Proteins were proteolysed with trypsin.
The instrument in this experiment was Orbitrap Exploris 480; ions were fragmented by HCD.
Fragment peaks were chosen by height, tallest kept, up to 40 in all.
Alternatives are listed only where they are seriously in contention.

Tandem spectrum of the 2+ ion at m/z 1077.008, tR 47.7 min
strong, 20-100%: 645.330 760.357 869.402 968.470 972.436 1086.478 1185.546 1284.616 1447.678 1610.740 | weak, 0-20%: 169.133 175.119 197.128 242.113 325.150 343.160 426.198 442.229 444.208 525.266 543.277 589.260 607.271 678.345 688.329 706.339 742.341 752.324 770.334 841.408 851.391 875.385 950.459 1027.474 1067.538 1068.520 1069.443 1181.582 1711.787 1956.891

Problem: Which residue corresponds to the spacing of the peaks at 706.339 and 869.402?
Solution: The separation is 163.063, consistent with tyrosine (Y) at residue mass 163.063.

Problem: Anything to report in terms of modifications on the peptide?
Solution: Yes, the following: deamidation on N14.

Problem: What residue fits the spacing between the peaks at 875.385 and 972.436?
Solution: For a gap of 97.051, the match is proline (P), with residue mass 97.053.

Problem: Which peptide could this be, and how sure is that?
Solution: VPSGTTYYVVNPDN[Deamidated]NENLR (very likely)

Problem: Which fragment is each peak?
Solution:
- a2, 169.13
- y1, 175.12
- b2, 197.13
- internal-PSG, 242.11
- internal-PSGT, 343.16
- internal-YYV, 426.20
- b5, 442.23
- internal-PSGTT, 444.21
- b6-H2O, 525.27
- b6, 543.28
- internal-PSGTTY, 607.27
- y5, 645.33
- a7, 678.35
- b7-H2O, 688.33
- b7, 706.34
- y6-H2O, 742.34
- y6, 760.36
- a8, 841.41
- b8-H2O, 851.39
- b8, 869.40
- y7, 875.39
- b9-H2O, 950.46
- b9, 968.47
- y8, 972.44
- y18 2+, 1027.47
- b10, 1067.54
- y9-NH3, 1069.44
- y9, 1086.48
- b11, 1181.58
- y10, 1185.55
- y11, 1284.62
- y12, 1447.68
- y13, 1610.74
- y14, 1711.79
- y17, 1956.89

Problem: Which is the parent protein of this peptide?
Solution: Beta-conglycinin alpha subunit 1 (CG-3, P0DO16, Glycine max), residues 287 to 305; the same sequence is also encoded elsewhere (other genes: 5).